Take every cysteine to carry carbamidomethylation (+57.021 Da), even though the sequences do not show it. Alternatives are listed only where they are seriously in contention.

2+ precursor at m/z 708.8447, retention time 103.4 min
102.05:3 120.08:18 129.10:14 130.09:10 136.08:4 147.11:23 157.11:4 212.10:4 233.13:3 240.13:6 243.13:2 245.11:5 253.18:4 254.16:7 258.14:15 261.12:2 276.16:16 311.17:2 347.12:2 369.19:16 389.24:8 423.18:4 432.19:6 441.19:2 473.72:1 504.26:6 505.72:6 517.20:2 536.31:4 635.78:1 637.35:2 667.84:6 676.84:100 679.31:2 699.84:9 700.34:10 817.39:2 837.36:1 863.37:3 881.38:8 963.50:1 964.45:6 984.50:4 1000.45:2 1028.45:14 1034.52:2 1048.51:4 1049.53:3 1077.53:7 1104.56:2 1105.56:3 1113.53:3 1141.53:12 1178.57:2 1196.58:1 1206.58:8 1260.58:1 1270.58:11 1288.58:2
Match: no peptide assigned

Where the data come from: Enzymatic digestion was performed using trypsin. MS/MS on Q Exactive, fragmentation by HCD.